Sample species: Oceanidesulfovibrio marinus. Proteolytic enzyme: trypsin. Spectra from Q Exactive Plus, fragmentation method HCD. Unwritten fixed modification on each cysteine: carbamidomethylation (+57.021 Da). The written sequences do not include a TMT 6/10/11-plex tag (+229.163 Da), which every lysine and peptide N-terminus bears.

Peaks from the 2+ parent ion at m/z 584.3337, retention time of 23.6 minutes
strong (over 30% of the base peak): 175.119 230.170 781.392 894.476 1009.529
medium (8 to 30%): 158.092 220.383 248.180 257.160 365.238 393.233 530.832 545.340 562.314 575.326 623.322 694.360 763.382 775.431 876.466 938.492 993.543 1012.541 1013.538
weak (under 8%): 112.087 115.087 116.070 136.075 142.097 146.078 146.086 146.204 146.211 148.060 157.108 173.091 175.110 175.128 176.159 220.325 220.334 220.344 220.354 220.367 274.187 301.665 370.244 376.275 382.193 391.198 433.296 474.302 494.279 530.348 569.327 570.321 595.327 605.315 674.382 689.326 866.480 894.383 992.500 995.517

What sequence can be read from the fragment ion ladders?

The precursor at m/z 584.3337, charge 2+, has a neutral mass of 1166.653 Da.

Stepping through the y ions from the C-terminus, beginning from water plus a proton (19.018):
y1 175.119: +156.101 = R
y2 274.187: +99.068 = V
y4 474.302: +200.115 = a gap that may be L/I + S, or T + V (this step gives no order)
y5 545.340: +71.038 = A
y6 674.382: +129.042 = E
y7 775.431: +101.049 = T
From the last y ion to the intact peptide (MH+): 392.23 = Y with the terminal +229.16

b series, N-terminal residue first, counted from a proton (1.007):
b1 393.233: +392.226 = Y with the terminal +229.16
b2 494.279: +101.046 = T
b3 623.322: +129.043 = E
b4 694.360: +71.038 = A
b5 781.392: +87.032 = S
b6 894.476: +113.084 = L/I
b7 993.543: +99.067 = V
Gap from the last b ion to MH+ - H2O: 156.11 = R

The matched peptide is YTEASLVR, calculated mass 1166.650 Da. The masses do not tell L from I, so that choice is not read from the ladders.

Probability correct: 0.99
Fragment ions:
  175.119 y1
  230.170 whole tag
  781.392 b5
  894.476 b6
  545.340 y5
  775.431 y7
  575.326 precursor-H2O^2
  623.322 b3
  257.160 y2-NH3
  393.233 b1
  158.092 y1-NH3
  763.382 b5-H2O
  876.466 b6-H2O
  993.543 b7
  694.360 b4
  365.238 a1
  112.087 imm. R-NH3
  866.480 a6
  494.279 b2
  136.075 imm. Y
  674.382 y6
  595.327 a3
  274.187 y2
  370.244 y3-NH3
  605.315 b3-H2O
  474.302 y4
  157.108 y1-H2O